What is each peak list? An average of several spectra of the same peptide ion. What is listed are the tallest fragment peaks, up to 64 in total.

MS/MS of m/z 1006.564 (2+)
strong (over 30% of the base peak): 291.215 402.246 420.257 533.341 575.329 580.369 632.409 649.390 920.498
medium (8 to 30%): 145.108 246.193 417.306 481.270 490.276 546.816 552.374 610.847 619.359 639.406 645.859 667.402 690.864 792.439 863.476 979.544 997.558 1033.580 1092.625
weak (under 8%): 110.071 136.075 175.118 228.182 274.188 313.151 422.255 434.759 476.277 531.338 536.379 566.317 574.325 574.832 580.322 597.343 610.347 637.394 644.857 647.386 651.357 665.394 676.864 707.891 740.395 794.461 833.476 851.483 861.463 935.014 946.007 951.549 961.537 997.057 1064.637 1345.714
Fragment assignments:
y1	291.215
y2	420.257
y3	533.341
y4	632.409
y5	792.439
y6	863.476
y7	920.498
y8	1033.580
y11	1345.714
b1	417.306
b2	580.369
b3	667.402
b5	851.483
b6	979.544
b7	1092.625
b7++	546.816
b8++	575.329
b9++	610.847
b10++	690.864
b11++	740.395
b13++	861.463
y1-NH3	274.188
y2-H2O	402.246
b3-H2O	649.390
b5-H2O	833.476
b6-H2O	961.537
b8-H2O++	566.317
a2	552.374
a3	639.406
a6	951.549
a7	1064.637
precursor-H2O++	997.558
int(PSQ)	313.151
imm(Y)	136.075
whole tag	145.108
Proposed peptide: [iTRAQ4plex]-K[iTRAQ4plex]YSPSQIGAC[Carbamidomethyl]VLEK[iTRAQ4plex]
Reliability: 0.99
Alternatives: none close
Modifications: an iTRAQ 4-plex tag on the N-terminus, an iTRAQ 4-plex tag on K1, carbamidomethylation on C10 and an iTRAQ 4-plex tag on K14
Chemical formula: C81[13C]9H150N21[15N]3O25S
Theoretical neutral mass: 2011.1138 Da
Bond coverage: 12 of 13

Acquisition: Sampled organism(s): Plasmodium falciparum. Fragmentation type: HCD.